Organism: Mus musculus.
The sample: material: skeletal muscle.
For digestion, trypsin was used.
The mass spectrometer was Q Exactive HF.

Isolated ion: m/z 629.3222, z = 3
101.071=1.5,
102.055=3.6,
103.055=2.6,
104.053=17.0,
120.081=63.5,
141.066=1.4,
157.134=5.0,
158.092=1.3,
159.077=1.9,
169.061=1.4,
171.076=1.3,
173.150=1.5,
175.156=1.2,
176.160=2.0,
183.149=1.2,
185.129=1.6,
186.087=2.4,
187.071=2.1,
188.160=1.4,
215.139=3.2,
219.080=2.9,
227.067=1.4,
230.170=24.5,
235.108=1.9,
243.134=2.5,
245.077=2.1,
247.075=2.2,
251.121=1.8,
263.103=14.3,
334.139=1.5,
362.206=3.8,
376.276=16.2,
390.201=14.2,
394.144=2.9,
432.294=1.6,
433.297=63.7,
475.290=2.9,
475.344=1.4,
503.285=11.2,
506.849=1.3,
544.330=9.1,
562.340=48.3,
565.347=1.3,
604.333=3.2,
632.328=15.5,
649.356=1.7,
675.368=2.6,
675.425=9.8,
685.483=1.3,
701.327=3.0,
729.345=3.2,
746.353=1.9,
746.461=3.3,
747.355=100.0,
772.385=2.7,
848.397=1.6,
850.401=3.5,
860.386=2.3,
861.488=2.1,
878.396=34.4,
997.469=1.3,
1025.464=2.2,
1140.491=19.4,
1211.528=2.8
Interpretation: [+229.1629]-C[+57.0215]LEDMFDALEGK[+229.1629]
Confidence: firm
Runners-up: n/a
Theoretical neutral mass: 1884.9367 Da
Share of listed intensity explained: 93%
Cleavages seen: 11 of 11
Taxon: Mus musculus
Neutral mass: 1884.945 Da
Peak annotations:
mz,ion
102.055,imm. E
104.053,imm. M
120.081,imm. F
157.134,internal AL-CO
159.077,internal DA-CO
185.129,internal AL
187.071,internal DA
215.139,internal LE-CO
219.080,internal DM-CO
227.067,internal ED-H2O
230.170,intact tag
235.108,internal FD-CO
243.134,internal LE
245.077,internal ED
247.075,internal DM
263.103,internal FD
334.139,internal FDA
362.206,a_1
376.276,y_1
390.201,b_1
394.144,internal DMF
433.297,y_2
475.290,a_2
503.285,b_2
544.330,y_3-H2O
562.340,y_3
604.333,a_3
632.328,b_3
675.425,y_4
729.345,b_4-H2O
746.461,y_5
747.355,b_4
850.401,a_5
860.386,b_5-H2O
861.488,y_6
878.396,b_5
997.469,a_6
1025.464,b_6
1140.491,b_7
1211.528,b_8